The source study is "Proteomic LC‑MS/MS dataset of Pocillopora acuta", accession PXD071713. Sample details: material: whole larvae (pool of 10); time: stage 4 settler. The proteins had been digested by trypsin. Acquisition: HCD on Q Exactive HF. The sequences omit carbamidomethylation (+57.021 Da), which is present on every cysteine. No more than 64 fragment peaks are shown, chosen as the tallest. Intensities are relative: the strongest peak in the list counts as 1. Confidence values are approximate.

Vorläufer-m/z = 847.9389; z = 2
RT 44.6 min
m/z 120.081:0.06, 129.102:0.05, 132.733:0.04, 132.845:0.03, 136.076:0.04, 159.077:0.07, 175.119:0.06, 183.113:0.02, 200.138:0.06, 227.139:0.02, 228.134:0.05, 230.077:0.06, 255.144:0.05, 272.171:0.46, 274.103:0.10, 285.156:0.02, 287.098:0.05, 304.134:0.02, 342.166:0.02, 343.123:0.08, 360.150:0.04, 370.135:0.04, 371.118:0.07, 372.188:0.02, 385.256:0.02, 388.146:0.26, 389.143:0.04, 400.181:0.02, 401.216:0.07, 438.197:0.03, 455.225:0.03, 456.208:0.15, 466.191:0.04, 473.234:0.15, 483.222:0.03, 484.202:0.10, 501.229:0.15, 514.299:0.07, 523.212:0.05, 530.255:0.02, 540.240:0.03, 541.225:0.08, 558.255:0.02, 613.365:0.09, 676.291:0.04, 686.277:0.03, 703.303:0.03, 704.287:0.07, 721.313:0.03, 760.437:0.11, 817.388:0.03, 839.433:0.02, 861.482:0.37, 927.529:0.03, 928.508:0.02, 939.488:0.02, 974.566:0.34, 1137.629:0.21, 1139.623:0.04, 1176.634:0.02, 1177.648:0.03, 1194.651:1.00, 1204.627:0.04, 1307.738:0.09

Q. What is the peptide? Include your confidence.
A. {"TGDNIGYITFVLEPR": 0.99}

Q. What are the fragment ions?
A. 120.081 immonium F; 136.076 immonium Y; 159.077 b2+; 175.119 y1+; 200.138 NI-CO internal; 228.134 NI internal; 230.077 DN internal; 255.144 y2-NH3+; 272.171 y2+; 274.103 b3+; 285.156 NIG internal; 287.098 GDN internal; 360.150 a4+; 370.135 b4-H2O+; 371.118 b4-NH3+; 388.146 b4+; 400.181 GDNI internal; 401.216 y3+; 473.234 a5+; 483.222 b5-H2O+; 484.202 b5-NH3+; 501.229 b5+; 514.299 y4+; 530.255 a6+; 540.240 b6-H2O+; 541.225 b6-NH3+; 558.255 b6+; 613.365 y5+; 703.303 b7-H2O+; 704.287 b7-NH3+; 721.313 b7+; 760.437 y6+; 839.433 precursor-NH3++; 861.482 y7+; 974.566 y8+; 1137.629 y9+; 1176.634 y10-H2O+; 1194.651 y10+; 1307.738 y11+

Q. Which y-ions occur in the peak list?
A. y1, y2, y3, y4, y5, y6, y7, y8, y9, y10 and y11.